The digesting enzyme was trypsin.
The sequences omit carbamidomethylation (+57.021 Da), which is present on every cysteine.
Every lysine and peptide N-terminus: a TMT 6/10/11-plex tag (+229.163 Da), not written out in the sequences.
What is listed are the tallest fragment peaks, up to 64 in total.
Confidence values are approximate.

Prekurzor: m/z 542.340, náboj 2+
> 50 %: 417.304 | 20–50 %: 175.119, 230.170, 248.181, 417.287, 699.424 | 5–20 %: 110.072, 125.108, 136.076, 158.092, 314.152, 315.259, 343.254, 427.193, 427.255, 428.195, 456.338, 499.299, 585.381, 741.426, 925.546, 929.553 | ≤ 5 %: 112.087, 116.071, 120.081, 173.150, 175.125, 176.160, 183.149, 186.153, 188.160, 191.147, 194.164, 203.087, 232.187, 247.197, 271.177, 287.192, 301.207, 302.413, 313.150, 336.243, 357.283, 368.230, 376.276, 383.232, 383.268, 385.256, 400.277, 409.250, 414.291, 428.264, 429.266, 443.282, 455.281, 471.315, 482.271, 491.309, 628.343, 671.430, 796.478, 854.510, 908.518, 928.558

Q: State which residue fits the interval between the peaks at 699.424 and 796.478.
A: Observed 97.054, residue mass 97.053, matched to proline (P).

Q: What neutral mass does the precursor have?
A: By the relation M = (m/z − 1.00728) × 2, M is 1082.665 Da.

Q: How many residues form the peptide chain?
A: Number of residues: 7.

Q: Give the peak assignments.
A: {"175.119": "y1", "385.256": "y3", "499.299": "y4", "628.343": "y5", "741.426": "y6", "343.254": "b1", "456.338": "b2", "585.381": "b3", "699.424": "b4", "796.478": "b5", "158.092": "y1-17", "271.177": "y2-17", "368.230": "y3-17", "482.271": "y4-17", "315.259": "a1", "671.430": "a4", "112.087": "immonium R-17", "230.170": "intact tag"}

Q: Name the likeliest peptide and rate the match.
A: LLENPLR, high, 99%

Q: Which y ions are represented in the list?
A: y1, y3, y4, y5 and y6.